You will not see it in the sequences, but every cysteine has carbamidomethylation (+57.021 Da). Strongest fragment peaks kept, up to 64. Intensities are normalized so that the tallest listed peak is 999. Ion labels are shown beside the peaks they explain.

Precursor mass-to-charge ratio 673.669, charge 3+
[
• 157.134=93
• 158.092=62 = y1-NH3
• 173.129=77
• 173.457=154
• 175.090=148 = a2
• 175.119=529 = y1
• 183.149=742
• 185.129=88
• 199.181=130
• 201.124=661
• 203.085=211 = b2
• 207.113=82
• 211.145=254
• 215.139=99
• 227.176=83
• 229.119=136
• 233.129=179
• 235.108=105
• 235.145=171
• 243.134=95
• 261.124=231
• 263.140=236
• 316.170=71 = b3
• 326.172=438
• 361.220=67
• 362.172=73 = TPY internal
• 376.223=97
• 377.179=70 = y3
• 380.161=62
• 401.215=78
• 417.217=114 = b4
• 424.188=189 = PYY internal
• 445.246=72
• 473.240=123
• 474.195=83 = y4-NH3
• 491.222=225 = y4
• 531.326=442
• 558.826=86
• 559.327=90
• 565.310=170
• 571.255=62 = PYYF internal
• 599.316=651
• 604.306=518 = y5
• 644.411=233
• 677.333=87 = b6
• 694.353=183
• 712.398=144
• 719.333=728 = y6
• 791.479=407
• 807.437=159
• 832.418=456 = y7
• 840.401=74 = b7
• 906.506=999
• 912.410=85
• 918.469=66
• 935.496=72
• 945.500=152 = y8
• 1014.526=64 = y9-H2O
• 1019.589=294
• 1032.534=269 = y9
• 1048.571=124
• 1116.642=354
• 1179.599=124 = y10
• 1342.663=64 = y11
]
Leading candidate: MAITPYYFSLIDLNSDR
Certainty: confident, 99%
Formula: C92H139N21O28S
Backbone bonds with an ion: 13 of 16
Organism: Fusobacterium nucleatum
Measured neutral mass: 2017.985 Da
Order taken from the database: M1-A2, P5-Y6, S15-D16
Likely co-fragmented peptide: DIPIDFLGLSVR, charge 2, m/z 672.88; its peaks: b2 229.119, b3 326.172, y3 361.220, y5 531.326, y6 644.411, y7 791.479, y8 906.506, y9 1019.589, y10 1116.642

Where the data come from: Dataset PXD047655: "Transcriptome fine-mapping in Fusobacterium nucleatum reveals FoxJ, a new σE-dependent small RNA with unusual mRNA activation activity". The sample under study is from Fusobacterium nucleatum subsp. nucleatum ATCC 23726. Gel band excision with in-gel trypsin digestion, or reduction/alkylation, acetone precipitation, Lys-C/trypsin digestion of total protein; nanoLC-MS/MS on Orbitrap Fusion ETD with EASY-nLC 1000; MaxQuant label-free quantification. Sample details: strain: ATCC 23726; material: cells; genome: NZ_CP028109.1. Proteins were digested with trypsin. Instrument = Orbitrap Fusion; fragmentation = HCD.